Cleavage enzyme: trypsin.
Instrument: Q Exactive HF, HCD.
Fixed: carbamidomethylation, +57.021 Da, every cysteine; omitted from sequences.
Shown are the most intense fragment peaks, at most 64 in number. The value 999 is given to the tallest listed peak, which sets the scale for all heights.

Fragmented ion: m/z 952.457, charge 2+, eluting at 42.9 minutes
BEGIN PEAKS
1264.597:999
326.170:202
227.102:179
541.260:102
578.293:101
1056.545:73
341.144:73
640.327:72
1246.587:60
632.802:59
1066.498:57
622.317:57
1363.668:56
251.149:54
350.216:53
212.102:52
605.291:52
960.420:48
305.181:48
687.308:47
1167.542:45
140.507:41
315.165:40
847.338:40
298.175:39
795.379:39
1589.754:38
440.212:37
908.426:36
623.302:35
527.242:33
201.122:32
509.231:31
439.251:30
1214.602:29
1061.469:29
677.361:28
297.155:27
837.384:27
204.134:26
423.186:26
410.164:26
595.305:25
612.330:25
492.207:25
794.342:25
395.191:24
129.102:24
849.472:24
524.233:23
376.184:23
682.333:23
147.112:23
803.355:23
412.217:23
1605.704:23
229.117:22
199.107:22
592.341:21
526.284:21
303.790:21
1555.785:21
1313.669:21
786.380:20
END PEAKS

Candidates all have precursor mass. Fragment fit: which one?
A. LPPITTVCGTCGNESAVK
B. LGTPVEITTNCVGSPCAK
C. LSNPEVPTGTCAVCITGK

C (LSNPEVPTGTCAVCITGK). Compare the matched b and y ions: 1 for A, 1 for B and 19 for C.

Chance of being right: 90%
Peaks accounted for: 129.102 is y1-H2O; 147.112 is y1; 199.107 is int(PT); 201.122 is b2; 204.134 is y2; 212.102 is int(NP); 227.102 is int(PE); 229.117 is int(EV); 297.155 is b3-H2O; 298.175 is int(VPT); 305.181 is y3; 315.165 is b3; 326.170 is int(PEV); 341.144 is int(NPE); 395.191 is b4-NH3; 412.217 is b4; 440.212 is int(NPEV); 524.233 is b5-NH3; 541.260 is b5; 578.293 is y5; 612.330 is a6; 622.317 is b6-H2O; 623.302 is b6-NH3; 632.802 is y12 2+; 640.327 is b6; 677.361 is y6; 682.333 is y13 2+; 786.380 is y15-H2O 2+; 795.379 is y15 2+; 908.426 is y8; 1066.498 is y10; 1167.542 is y11; 1246.587 is y12-H2O; 1264.597 is y12; 1363.668 is y13; 1589.754 is y15